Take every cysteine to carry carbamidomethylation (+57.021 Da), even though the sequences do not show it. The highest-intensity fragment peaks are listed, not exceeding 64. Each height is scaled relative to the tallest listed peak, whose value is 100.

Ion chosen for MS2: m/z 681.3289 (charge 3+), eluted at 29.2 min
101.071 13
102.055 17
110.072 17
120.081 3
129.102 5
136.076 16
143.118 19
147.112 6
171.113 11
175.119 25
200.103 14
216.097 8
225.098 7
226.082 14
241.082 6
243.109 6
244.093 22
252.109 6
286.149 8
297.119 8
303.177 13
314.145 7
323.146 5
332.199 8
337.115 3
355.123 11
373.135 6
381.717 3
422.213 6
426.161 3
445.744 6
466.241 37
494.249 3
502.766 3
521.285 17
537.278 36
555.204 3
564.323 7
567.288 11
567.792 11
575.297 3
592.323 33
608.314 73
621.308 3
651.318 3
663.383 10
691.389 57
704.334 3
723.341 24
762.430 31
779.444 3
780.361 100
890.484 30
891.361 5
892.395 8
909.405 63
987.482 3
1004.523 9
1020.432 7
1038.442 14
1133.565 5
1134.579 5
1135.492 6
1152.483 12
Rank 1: GLVNHAVAQNEEGDAAYQR
Certainty: high
Elemental formula: C85H132N28O31
Organism: Homo sapiens
Neutral mass: 2040.965 Da
Peak labels: {"101.071": "Imm-Q", "102.055": "Imm-E", "110.072": "Imm-H", "136.076": "Imm-Y", "143.118": "a(2)", "171.113": "b(2)", "175.119": "y(1)", "200.103": "internal-AQ", "216.097": "internal-NE-CO", "226.082": "internal-NE-H2O", "243.109": "internal-QN", "244.093": "internal-NE", "252.109": "internal-NH", "286.149": "y(2)-NH3", "303.177": "y(2)", "314.145": "internal-AQN", "323.146": "internal-NHA", "355.123": "internal-NEE-H2O", "373.135": "internal-NEE", "381.717": "b(8)++", "422.213": "internal-VNHA", "445.744": "b(9)++", "466.241": "y(3)", "494.249": "b(10)-NH3++", "502.766": "b(10)++", "521.285": "b(5)", "537.278": "y(4)", "564.323": "a(6)", "567.288": "b(11)++", "567.792": "b(11)++ 13C", "575.297": "b(6)-NH3", "592.323": "b(6)", "608.314": "y(5)", "651.318": "b(13)-H2O++", "691.389": "b(7)", "723.341": "y(6)", "762.430": "b(8)", "780.361": "y(7)", "890.484": "b(9)", "909.405": "y(8)", "1004.523": "b(10)", "1020.432": "y(9)-H2O", "1038.442": "y(9)", "1133.565": "b(11)", "1152.483": "y(10)"}

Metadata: Organism of origin: Homo sapiens. Experimental condition: method: Q Exactive, LC-MS/MS. Which fragmentation method? HCD.